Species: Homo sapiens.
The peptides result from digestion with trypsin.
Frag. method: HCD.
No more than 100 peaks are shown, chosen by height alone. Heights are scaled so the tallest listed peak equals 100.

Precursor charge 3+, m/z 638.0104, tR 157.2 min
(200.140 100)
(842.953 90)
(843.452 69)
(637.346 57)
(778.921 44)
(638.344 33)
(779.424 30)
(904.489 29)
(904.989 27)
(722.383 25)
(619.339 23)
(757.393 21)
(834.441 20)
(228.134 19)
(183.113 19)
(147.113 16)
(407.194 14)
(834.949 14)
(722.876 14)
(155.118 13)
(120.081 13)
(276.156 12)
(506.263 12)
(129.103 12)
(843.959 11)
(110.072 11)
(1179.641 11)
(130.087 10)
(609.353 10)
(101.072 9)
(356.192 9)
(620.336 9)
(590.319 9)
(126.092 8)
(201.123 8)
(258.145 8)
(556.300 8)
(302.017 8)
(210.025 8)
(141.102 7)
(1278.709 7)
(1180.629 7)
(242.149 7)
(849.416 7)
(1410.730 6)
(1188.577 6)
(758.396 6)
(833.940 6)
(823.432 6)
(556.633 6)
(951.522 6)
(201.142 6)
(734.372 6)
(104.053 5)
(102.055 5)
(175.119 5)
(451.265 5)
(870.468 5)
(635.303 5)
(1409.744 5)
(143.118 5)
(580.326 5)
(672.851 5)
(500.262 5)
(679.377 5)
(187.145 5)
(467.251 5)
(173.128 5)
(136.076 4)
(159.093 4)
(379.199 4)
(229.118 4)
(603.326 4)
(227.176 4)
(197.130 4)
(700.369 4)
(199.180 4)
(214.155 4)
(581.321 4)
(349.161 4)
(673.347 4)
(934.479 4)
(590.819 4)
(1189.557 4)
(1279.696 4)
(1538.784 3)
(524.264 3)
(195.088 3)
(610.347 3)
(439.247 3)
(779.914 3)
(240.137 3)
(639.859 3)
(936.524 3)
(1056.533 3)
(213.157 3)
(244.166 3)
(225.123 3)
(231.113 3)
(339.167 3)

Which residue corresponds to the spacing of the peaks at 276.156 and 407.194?
Gap: 131.038 | Match: methionine (M) | Residue mass: 131.040

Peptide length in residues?
Residue count: 16.

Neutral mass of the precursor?
1911.009 Da, which is the difference m/z − 1.00728 multiplied by 3.

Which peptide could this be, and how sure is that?
NIQIVRPLEDVEVMEK - 99%

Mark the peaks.
immonium Q 101.072
immonium E 102.055
immonium M 104.053
y1-H2O 129.103
y1-NH3 130.087
y1 147.113
a2 200.140
int(VE-CO) 201.123
a2 isotope 201.142
int(IQ-CO) 214.155
b2 228.134
int(VE) 229.118
int(IQ) 242.149
y2-H2O 258.145
y2 276.156
b3-NH3 339.167
b3 356.192
y3 407.194
b4-H2O 451.265
y4 506.263
b10-NH3++ 581.321
y5 635.303
y11++ 672.851
y11++ isotope 673.347
y12++ 722.383
y6 734.372
y13++ 778.921
y13++ isotope 779.424
y14-H2O++ 833.940
y14-NH3++ 834.441
y14-NH3++ isotope 834.949
y14++ 842.953
y14++ isotope 843.452
y14++ 2nd isotope 843.959
y7 849.416
y10 1188.577

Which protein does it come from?
Isoform 7 of Obscurin (OBSCN, Q5VST9-7), residues 2629 to 2644.

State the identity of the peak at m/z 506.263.
At m/z 506.263: y4, corresponding to the last 4 residues (VMEK), charge 1+.